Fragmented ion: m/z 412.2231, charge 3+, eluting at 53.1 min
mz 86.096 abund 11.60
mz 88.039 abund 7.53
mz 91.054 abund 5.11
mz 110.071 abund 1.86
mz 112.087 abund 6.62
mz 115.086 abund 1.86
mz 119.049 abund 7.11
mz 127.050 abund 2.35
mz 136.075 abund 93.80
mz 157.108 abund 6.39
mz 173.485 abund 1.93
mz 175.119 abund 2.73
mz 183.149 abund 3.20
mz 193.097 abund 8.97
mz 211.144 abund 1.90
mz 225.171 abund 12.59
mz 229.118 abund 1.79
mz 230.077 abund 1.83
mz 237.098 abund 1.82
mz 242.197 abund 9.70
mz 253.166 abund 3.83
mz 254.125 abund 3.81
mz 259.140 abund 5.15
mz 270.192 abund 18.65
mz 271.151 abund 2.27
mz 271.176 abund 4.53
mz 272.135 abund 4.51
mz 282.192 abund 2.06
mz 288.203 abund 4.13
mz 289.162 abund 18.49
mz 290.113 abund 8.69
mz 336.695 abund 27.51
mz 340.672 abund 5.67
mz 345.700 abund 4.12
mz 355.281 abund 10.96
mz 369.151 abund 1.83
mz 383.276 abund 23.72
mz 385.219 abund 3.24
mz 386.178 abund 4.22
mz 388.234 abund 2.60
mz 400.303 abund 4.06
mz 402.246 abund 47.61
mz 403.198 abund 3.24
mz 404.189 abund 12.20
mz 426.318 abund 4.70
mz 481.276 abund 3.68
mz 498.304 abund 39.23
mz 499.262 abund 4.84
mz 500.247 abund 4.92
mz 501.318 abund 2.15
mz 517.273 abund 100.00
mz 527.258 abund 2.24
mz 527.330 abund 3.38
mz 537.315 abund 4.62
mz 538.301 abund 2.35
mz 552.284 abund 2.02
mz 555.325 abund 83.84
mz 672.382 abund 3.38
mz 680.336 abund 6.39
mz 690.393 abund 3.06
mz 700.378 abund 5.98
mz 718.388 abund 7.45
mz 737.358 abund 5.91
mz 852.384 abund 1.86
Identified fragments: y(2)+ at 288.203, y(3)+ at 402.246, y(4)+ at 517.273, y(4)++ at 259.140, y(5)+ at 680.336, y(5)++ at 340.672, y(6)+ at 737.358, y(7)+ at 852.384, b(2)+ at 270.192, b(3)+ at 383.276, b(4)+ at 498.304, b(5)+ at 555.325, b(6)+ at 718.388, b(9)++ at 552.284, y(2)-NH3+ at 271.176, y(3)-NH3+ at 385.219, y(4)-H2O+ at 499.262, y(4)-NH3+ at 500.247, b(2)-NH3+ at 253.166, b(4)-NH3+ at 481.276, b(5)-H2O+ at 537.315, b(5)-NH3+ at 538.301, b(6)-H2O+ at 700.378, a(2)+ at 242.197, a(3)+ at 355.281, a(5)+ at 527.330, a(6)+ at 690.393, int. LD at 229.118, int. DN at 230.077, int. NR at 271.151, int. DNR at 386.178, imm. L/I at 86.096, imm. D at 88.039, imm. R-NH3 at 112.087, imm. Y at 136.075
Possible sequences:
#1 RLLDGYDNRL: 99%
Modifications: none; Formula: C53H87N17O17; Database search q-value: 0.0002; Observed mass: 1233.647 Da; Order not shown by the fragments: R1-L2

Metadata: The analysed material came from Homo sapiens. Sample conditions: run type: fraction series; strain: SK-N-MC expressing HLA-A*02:01; material: cells; health: Ewing sarcoma; treatment: interferon gamma; dose: 100 IU/mL; time: 24 h; extract: HLA class I peptides (bb7.2 immunoprecipitation); fraction: 9. The peptides were measured without protease digestion. Mass spectrometer: Orbitrap Fusion. Fragmentation method: HCD.